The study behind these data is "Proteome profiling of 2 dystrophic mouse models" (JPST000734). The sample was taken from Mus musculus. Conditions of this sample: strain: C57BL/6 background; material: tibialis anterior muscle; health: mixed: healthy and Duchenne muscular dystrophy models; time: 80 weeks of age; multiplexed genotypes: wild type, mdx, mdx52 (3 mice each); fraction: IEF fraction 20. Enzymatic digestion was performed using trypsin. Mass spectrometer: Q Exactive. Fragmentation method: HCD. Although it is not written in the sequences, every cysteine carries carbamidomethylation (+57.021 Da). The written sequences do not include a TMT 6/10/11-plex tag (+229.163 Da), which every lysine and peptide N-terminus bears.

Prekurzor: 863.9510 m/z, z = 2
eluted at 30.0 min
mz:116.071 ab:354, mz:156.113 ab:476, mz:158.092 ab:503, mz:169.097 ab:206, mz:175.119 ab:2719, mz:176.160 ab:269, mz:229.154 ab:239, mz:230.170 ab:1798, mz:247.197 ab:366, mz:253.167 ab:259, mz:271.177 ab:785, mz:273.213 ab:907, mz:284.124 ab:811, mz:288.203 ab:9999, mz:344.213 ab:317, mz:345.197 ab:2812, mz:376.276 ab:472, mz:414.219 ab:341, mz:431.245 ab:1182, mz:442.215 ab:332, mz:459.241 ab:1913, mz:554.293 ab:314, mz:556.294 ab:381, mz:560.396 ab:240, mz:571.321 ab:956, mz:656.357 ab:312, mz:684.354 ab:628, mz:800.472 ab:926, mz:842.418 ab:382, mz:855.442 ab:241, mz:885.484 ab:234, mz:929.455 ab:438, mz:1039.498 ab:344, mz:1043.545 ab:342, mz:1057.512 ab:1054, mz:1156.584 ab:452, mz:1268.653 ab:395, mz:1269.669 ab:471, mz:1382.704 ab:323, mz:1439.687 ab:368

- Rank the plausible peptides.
  DNPQGTSQVPADLR 99%

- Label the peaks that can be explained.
  * 175.119 = y(1)
* 288.203 = y(2)
* 571.321 = y(5)
* 885.484 = y(8)
* 1043.545 = y(10)
* 1268.653 = y(12)
* 1382.704 = y(13)
* 345.197 = b(1)
* 459.241 = b(2)
* 556.294 = b(3)
* 684.354 = b(4)
* 842.418 = b(6)
* 929.455 = b(7)
* 1057.512 = b(8)
* 1156.584 = b(9)
* 1439.687 = b(12)
* 158.092 = y(1)-NH3
* 271.177 = y(2)-NH3
* 554.293 = y(5)-NH3
* 442.215 = b(2)-NH3
* 1039.498 = b(8)-H2O
* 431.245 = a(2)
* 656.357 = a(4)
* 855.442 = prec-NH3^2
* 169.097 = int(PA)
* 284.124 = int(PAD)
* 230.170 = cleaved tag